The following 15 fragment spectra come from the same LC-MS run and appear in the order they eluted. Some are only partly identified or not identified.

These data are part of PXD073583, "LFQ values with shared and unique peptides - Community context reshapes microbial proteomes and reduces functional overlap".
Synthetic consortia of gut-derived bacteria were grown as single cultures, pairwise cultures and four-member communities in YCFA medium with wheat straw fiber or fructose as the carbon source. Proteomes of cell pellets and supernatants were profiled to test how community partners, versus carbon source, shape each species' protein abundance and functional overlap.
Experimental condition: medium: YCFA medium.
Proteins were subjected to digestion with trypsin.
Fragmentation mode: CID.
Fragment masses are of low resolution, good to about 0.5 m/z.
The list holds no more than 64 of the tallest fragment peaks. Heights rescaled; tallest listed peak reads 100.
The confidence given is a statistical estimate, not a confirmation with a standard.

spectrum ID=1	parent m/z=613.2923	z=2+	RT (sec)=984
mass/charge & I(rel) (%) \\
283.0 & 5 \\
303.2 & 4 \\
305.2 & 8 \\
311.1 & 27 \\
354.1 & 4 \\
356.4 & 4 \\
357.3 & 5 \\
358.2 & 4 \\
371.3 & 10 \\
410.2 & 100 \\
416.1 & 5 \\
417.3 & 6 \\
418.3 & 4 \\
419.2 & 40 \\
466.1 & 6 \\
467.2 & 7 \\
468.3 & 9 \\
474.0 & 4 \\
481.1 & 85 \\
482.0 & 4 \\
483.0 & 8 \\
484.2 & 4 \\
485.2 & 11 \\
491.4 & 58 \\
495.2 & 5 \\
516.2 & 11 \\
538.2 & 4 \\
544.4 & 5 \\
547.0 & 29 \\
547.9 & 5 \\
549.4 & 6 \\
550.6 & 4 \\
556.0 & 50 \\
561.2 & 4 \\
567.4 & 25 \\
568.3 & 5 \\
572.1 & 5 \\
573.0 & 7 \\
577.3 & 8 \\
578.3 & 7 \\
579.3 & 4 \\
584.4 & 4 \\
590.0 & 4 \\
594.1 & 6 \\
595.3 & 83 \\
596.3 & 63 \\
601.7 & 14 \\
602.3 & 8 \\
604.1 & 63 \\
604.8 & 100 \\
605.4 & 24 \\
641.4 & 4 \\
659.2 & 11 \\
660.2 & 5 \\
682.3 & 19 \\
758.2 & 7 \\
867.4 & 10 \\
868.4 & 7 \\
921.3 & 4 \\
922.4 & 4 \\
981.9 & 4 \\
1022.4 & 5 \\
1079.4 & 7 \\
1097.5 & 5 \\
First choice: DENGKDVYTGK
Match confidence: fairly high
Modified residues: none; Elemental formula: C51H80N14O21; Explained intensity: 33%; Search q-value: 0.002; Protein: Endoglucanase (SAMN02745229_00776, A0A1M5UXA3); Organism: Butyrivibrio fibrisolvens
Annotated peaks:
305.2 y3
416.1 b4
468.3 y4
491.4 y9++
516.2 a5
544.4 b5
547.0 y10-H2O++
549.4 y5-H2O
556.0 y10++
567.4 y5
568.3 y5 isotope
604.1 prec-H2O++
641.4 b6-H2O
659.2 b6
660.2 b6 isotope
682.3 y6
758.2 b7
867.4 y8
868.4 y8 isotope
921.3 b8
1022.4 b9
1079.4 b10

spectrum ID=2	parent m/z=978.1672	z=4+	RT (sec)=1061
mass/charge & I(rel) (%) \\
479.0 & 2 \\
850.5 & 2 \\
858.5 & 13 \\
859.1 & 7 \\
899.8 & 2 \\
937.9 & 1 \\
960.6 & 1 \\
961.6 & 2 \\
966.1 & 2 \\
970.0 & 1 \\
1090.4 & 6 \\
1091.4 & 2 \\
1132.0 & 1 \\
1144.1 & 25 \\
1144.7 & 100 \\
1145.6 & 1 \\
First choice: no peptide assigned

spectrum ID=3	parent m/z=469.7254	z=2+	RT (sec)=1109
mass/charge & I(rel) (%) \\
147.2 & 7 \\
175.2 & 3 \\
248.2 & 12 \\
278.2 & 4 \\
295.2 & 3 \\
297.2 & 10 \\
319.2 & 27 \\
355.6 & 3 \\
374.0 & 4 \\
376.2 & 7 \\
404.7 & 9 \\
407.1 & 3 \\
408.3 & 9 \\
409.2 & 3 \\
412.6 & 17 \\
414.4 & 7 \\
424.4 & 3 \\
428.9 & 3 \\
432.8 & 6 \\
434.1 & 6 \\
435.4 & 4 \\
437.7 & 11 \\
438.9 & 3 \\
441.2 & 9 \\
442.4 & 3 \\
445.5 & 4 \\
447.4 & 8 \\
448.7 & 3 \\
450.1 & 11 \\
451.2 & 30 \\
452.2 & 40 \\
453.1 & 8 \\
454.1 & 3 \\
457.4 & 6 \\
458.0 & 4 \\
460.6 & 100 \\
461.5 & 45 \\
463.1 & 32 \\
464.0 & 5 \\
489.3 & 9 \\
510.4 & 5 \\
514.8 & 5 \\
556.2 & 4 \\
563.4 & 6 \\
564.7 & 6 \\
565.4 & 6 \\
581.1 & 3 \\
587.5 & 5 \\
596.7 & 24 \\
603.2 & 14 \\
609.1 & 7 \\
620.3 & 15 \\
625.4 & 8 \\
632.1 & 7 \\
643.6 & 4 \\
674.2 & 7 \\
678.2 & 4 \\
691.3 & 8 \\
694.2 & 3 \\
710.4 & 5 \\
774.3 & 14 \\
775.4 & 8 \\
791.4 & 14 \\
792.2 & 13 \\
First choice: GGNM[Oxidation]LMATK
Match confidence: high
Modified residues: oxidation on M4; Elemental formula: C37H67N11O13S2; Explained intensity: 39%; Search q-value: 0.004; Protein: Phosphomannomutase (SAMN02745229_02790, A0A1M5ZWF3); Organism: Butyrivibrio fibrisolvens
Annotated peaks:
147.2 y1
248.2 y2
319.2 y3
376.2 b4
412.6 y7++
441.2 y8++
450.1 y4
460.6 prec-H2O++
489.3 b5
563.4 y5
603.2 b6-NH3
620.3 b6
674.2 b7-NH3
691.3 b7
710.4 y6
774.3 b8-H2O

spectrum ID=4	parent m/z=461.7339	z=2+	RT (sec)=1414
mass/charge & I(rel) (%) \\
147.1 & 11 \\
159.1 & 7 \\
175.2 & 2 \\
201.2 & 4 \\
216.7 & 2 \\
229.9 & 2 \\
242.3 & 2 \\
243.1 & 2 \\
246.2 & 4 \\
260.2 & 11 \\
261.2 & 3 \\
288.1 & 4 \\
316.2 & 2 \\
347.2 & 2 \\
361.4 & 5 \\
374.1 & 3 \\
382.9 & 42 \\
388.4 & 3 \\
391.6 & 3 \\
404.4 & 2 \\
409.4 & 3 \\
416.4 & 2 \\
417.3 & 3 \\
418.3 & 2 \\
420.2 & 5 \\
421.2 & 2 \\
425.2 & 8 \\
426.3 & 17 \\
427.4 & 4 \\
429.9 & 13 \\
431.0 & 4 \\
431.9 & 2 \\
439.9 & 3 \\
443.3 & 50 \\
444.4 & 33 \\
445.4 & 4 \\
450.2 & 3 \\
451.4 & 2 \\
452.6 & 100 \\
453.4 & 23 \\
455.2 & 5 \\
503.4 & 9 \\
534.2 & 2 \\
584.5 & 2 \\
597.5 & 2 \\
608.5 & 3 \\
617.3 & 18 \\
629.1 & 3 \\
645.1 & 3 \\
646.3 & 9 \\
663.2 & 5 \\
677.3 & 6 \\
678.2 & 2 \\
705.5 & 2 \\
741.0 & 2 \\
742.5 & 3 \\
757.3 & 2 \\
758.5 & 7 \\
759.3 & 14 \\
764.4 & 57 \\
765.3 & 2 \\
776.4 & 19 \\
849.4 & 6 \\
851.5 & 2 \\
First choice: ASFNNEIK
Match confidence: high
Modified residues: none; Elemental formula: C40H63N11O14; Explained intensity: 59%; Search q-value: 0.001; Protein: alpha-galactosidase (SAMN02745229_01503, A0A1M5YI90); Organism: Butyrivibrio fibrisolvens
Annotated peaks:
147.1 y1
159.1 b2
242.3 y2-H2O
260.2 y2
288.1 b3-H2O
382.9 y6++
420.2 b4
426.3 y7++
452.6 prec-H2O++
503.4 y4
534.2 b5
617.3 y5
646.3 b6-NH3
663.2 b6
758.5 b7-H2O
759.3 b7-NH3
764.4 y6
765.3 y6 isotope
776.4 b7
851.5 y7

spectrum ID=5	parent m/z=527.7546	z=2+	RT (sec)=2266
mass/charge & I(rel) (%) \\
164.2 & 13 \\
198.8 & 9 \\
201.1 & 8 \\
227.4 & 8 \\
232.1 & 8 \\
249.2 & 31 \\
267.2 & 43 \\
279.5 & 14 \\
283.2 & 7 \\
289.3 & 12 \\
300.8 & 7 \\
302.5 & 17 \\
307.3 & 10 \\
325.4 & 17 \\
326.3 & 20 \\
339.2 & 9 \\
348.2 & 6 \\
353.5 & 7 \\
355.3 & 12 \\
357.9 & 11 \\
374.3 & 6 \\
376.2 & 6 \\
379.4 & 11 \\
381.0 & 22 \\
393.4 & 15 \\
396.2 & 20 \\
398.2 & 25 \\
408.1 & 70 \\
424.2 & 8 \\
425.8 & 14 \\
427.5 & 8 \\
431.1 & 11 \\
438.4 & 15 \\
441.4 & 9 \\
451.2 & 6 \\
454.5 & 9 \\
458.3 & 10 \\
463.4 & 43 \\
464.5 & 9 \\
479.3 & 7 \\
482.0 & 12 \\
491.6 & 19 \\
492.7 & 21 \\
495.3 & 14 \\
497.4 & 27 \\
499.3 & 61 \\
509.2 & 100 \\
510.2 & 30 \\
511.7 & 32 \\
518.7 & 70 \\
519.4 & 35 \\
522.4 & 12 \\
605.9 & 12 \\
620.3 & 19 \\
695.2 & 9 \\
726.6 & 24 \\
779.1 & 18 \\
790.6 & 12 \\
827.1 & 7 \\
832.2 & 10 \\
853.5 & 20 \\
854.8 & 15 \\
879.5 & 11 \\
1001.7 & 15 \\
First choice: no confident match

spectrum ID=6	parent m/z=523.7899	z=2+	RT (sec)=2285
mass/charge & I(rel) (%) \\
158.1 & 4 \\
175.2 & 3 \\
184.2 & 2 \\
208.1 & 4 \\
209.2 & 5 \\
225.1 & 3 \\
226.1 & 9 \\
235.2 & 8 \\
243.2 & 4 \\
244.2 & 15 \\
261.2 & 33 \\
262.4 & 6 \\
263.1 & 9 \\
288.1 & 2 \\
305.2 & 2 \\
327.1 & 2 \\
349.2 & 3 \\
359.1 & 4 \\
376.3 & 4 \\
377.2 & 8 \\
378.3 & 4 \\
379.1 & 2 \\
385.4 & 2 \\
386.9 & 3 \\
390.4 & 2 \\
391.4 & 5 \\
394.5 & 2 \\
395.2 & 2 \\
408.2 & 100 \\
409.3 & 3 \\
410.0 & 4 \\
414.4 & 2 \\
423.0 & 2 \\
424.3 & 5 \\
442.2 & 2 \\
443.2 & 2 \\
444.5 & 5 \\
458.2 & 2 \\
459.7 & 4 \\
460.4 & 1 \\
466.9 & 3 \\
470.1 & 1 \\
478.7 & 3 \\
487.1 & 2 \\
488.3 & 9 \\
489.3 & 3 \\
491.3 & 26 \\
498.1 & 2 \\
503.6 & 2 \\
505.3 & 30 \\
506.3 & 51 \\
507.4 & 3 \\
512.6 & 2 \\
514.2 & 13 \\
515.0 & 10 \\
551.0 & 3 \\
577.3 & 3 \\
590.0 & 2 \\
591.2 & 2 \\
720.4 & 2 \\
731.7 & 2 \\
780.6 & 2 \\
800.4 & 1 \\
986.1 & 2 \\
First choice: no reliable match

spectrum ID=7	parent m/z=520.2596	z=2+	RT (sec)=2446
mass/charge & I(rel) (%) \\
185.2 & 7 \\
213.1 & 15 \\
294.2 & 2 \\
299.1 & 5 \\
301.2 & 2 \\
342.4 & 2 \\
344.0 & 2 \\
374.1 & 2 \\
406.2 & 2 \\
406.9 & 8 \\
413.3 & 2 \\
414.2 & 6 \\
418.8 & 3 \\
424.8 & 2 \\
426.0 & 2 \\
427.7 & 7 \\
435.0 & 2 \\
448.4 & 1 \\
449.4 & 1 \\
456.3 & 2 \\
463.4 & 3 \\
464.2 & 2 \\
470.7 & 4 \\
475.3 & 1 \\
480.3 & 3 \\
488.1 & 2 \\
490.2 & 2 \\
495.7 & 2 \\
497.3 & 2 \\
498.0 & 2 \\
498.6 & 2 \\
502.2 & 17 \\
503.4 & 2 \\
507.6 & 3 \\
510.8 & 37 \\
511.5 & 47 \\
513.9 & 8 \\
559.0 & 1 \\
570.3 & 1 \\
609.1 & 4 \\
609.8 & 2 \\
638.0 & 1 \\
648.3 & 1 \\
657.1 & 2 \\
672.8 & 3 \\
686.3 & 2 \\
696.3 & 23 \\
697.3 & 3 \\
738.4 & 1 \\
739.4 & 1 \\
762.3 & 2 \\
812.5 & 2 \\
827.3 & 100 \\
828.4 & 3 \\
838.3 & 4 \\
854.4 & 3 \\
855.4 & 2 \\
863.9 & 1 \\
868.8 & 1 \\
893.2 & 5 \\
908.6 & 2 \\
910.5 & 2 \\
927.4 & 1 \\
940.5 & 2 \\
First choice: VLMSEEGFK
Match confidence: fairly high
Modified residues: none; Elemental formula: C46H74N10O15S; Explained intensity: 55%; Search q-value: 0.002; Protein: Uncharacterized protein (SAMN02745229_03708, A0A1M6EC77); Organism: Butyrivibrio fibrisolvens
Annotated peaks:
185.2 a2
213.1 b2
294.2 y2
344.0 b3
470.7 y8++
480.3 y4
511.5 prec-H2O++
696.3 y6
697.3 y6 isotope
827.3 y7
828.4 y7 isotope
893.2 b8

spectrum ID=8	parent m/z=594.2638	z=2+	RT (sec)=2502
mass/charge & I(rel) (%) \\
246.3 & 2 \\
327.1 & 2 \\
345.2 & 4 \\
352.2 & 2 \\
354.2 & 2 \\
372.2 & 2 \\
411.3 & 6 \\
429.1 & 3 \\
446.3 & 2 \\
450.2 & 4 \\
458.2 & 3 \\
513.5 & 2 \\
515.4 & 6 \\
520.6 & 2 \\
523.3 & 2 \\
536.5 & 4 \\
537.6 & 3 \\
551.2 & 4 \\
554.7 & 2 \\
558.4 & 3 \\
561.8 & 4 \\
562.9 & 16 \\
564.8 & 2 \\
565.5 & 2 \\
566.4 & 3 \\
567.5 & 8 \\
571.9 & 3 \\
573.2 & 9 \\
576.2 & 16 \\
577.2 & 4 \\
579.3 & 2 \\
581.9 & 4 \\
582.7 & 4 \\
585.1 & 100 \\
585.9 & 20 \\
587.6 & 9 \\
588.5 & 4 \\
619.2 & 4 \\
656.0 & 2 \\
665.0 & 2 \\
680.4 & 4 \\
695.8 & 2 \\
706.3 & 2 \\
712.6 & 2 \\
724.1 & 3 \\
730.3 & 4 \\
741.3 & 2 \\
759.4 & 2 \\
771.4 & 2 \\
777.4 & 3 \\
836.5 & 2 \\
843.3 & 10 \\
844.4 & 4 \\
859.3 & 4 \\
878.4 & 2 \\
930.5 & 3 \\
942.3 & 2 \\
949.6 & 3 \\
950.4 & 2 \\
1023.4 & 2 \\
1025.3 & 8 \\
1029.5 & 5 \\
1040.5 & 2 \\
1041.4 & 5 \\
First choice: unknown

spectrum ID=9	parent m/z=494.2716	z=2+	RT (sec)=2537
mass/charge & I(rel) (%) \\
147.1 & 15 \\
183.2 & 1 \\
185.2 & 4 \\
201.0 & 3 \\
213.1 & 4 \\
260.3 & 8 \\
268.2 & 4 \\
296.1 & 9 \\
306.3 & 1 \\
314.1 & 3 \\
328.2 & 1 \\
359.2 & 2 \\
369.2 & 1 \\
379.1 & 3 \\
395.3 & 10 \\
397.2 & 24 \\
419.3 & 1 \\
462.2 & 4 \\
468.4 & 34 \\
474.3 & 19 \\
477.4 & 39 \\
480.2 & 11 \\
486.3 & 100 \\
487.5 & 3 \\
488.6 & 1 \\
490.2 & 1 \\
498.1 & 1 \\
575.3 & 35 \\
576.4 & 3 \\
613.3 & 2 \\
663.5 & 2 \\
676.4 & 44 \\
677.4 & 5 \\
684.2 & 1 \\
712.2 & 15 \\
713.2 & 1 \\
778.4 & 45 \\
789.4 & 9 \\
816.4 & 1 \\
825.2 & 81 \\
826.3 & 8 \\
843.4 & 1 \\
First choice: no reliable match

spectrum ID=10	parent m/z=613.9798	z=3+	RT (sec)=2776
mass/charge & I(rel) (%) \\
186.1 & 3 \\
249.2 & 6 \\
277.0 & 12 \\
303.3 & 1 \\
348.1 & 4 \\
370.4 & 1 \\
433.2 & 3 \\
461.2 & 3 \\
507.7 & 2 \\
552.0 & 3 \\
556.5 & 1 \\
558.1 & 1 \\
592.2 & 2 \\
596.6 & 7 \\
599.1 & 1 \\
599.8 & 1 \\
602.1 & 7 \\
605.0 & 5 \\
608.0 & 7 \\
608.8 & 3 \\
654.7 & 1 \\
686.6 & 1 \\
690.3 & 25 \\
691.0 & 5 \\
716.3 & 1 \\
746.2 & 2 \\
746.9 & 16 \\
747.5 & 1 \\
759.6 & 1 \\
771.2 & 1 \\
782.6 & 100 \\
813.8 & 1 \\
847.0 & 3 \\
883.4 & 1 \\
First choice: FEALYNGEVINTGEKR
Match confidence: fairly high
Modified residues: none; Elemental formula: C81H126N22O27; Explained intensity: 77%; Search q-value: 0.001; Protein: Glucose-6-phosphate isomerase (pgi, A0A1M5WR47); Organism: Butyrivibrio fibrisolvens
Annotated peaks:
249.2 a2
277.0 b2
348.1 b3
433.2 a4
461.2 b4
552.0 y10++
608.0 prec-H2O+++
690.3 y12++
746.9 y13++
782.6 y14++
847.0 y15++

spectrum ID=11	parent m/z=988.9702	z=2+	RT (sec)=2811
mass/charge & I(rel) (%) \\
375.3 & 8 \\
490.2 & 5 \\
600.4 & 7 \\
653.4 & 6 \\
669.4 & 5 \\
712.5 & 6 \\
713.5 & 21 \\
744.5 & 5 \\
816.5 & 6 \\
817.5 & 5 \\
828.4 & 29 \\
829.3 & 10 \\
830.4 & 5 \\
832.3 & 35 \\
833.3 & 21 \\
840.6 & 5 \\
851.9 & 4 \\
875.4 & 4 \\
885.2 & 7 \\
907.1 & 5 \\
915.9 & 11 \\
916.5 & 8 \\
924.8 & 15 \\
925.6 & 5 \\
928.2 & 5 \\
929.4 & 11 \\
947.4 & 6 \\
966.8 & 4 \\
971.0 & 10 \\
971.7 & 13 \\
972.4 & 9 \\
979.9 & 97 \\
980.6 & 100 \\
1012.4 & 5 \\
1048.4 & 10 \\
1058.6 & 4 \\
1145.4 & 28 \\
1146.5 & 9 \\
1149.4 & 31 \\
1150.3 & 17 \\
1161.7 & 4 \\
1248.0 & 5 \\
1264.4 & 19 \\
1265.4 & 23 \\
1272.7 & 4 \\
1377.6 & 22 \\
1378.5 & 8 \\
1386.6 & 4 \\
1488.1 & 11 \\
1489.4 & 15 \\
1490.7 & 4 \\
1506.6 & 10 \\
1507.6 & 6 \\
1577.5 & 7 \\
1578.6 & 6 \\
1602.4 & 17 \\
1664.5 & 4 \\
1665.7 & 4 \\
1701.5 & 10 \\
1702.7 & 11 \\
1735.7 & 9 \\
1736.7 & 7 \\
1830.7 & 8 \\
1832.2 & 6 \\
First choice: not identified

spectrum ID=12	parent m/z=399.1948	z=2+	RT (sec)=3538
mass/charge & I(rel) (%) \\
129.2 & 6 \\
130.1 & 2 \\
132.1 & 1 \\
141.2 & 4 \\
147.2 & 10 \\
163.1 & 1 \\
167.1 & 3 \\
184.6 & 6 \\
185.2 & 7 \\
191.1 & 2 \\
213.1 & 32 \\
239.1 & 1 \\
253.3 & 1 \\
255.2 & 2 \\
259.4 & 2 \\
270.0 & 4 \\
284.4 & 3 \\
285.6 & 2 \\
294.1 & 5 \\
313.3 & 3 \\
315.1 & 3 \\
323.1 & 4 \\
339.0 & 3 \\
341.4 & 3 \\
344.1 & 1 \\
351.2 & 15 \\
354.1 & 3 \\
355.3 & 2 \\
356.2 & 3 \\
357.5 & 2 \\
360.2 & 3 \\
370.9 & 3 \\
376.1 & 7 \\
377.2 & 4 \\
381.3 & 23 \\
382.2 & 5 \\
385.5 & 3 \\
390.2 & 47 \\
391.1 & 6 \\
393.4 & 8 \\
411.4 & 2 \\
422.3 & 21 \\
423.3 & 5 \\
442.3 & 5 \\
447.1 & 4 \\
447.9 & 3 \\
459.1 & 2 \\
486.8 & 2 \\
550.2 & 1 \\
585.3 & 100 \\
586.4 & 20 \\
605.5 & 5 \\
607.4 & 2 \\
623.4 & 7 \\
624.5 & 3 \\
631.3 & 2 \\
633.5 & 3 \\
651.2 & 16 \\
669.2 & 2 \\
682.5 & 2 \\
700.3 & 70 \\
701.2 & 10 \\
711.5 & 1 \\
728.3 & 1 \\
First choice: none found

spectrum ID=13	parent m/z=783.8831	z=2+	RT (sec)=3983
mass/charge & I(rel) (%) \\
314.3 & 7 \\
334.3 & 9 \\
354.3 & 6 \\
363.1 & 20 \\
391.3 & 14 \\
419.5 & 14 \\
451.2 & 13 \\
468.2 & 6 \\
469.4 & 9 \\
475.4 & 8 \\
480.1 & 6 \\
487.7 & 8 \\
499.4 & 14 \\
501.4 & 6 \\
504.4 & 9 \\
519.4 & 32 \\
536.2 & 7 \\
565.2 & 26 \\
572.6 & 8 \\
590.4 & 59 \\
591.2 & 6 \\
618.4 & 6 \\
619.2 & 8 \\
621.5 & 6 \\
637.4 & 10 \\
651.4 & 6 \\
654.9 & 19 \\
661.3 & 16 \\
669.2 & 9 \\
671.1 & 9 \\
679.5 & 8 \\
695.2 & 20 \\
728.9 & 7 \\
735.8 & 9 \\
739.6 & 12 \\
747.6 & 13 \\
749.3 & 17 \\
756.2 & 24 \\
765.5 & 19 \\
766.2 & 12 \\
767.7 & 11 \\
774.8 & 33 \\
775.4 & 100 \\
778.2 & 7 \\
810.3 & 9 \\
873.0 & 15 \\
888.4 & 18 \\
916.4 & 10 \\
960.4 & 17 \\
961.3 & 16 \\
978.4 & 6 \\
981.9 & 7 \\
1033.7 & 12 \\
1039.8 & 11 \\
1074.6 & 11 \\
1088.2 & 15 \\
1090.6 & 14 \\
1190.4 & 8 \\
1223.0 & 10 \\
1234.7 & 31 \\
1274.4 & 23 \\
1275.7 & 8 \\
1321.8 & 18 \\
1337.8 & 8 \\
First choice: YESLDALNAAWGTR
Match confidence: high
Modified residues: none; Elemental formula: C69H103N19O23; Explained intensity: 38%; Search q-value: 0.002; Protein: Beta-galactosidase (SAMN02745229_03036, A0A1M6AUI4); Organism: Butyrivibrio fibrisolvens
Annotated peaks:
501.4 y4-H2O
519.4 y4
590.4 y5
591.2 y5 isotope
651.4 a6
661.3 y6 or b6-H2O
774.8 prec-H2O++
775.4 y7
888.4 y8 or b8-H2O
960.4 b9-NH3
1074.6 y10
1234.7 b11
1274.4 y12 or b12-NH3

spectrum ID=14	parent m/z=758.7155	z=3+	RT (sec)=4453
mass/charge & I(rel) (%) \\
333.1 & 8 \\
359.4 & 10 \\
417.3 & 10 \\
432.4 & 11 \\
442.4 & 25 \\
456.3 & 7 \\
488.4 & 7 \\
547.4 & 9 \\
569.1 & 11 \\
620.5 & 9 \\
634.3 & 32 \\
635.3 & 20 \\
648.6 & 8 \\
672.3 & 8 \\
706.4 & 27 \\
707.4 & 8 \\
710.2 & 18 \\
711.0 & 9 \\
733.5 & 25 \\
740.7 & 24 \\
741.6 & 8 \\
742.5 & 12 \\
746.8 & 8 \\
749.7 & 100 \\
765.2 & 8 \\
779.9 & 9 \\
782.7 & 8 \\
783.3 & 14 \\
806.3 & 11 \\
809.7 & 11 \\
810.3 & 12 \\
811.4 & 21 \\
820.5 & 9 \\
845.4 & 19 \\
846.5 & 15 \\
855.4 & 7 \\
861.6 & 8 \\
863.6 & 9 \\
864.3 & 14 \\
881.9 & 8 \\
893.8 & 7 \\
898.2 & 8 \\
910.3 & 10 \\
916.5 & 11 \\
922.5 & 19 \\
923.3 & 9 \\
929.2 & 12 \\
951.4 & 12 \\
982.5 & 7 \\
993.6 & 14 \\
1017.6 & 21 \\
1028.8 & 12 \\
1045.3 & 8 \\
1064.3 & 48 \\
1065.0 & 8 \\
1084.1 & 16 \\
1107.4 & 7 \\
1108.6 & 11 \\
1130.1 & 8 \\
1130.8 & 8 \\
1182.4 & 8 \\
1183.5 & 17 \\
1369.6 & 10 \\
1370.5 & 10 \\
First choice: not identified

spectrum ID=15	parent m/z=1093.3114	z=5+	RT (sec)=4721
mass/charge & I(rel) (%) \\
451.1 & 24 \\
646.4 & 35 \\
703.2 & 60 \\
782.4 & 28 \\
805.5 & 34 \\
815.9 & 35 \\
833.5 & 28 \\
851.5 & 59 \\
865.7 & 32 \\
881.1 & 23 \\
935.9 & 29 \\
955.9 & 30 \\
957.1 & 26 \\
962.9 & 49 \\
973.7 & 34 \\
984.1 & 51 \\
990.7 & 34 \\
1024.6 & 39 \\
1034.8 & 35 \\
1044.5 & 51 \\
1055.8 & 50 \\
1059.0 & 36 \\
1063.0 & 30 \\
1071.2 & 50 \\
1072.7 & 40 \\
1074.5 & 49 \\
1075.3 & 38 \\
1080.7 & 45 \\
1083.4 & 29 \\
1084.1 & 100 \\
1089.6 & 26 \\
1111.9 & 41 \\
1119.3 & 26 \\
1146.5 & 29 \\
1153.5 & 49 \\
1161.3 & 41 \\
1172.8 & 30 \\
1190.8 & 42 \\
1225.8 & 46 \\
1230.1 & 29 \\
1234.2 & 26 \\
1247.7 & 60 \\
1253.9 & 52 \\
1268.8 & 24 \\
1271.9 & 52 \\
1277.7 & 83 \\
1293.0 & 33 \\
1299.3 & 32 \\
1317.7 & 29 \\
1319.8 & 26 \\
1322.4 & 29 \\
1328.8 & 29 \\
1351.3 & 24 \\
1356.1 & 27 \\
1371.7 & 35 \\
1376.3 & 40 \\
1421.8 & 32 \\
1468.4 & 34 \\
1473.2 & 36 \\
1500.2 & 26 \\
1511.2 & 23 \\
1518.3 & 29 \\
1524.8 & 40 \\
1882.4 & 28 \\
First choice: unassigned